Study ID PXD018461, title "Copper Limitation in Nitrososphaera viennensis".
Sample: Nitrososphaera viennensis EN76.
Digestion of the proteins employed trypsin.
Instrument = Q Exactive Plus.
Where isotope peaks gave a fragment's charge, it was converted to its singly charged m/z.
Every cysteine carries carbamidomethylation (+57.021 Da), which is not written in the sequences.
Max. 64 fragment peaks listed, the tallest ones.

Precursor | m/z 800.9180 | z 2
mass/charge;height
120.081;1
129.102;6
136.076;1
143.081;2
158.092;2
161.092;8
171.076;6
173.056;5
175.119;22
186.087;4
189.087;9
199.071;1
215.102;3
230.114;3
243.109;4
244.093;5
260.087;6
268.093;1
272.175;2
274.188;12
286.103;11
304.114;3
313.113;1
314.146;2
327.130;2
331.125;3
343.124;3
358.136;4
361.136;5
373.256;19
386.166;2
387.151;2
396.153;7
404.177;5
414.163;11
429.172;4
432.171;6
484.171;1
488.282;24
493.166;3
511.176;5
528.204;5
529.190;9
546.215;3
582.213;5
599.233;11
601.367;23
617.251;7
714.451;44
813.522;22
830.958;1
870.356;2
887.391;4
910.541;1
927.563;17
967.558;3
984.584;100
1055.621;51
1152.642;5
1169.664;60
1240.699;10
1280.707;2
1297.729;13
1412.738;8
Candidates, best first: {"TSDGANAGNVLLDVVR": 0.99}
Chemical formula: C66H113N21O25; Matched intensity: 90%; Bonds covered: 14 of 15; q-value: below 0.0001; Source protein: Putative myo-inositol-1-phosphate synthase (NVIE_008100, A0A060HP99); Residues: 284-299; Organism: Nitrososphaera viennensis; Precursor neutral mass: 1599.821 Da; Order taken from the database: T1-S2
Explained peaks: 175.12 is y1, 274.19 is y2, 373.26 is y3, 488.28 is y4, 601.37 is y5, 714.45 is y6, 813.52 is y7, 927.56 is y8, 984.58 is y9, 1055.62 is y10, 1169.66 is y11, 1240.70 is y12, 1297.73 is y13, 1412.74 is y14, 189.09 is b2, 304.11 is b3, 361.14 is b4, 432.17 is b5, 546.22 is b6, 617.25 is b7, 887.39 is b10, 158.09 is y1-NH3, 910.54 is y8-NH3, 967.56 is y9-NH3, 1152.64 is y11-NH3, 1280.71 is y13-NH3, 171.08 is b2-H2O, 286.10 is b3-H2O, 343.12 is b4-H2O, 414.16 is b5-H2O, 528.20 is b6-H2O, 529.19 is b6-NH3, 870.36 is b10-NH3, 161.09 is a2, 404.18 is a5, 173.06 is int. DG, 186.09 is int. AN, 215.10 is int. DV, 243.11 is int. GAN, 244.09 is int. DGA, 260.09 is int. SDG, 314.15 is int. GANA, 331.13 is int. SDGA, 358.14 is int. DGAN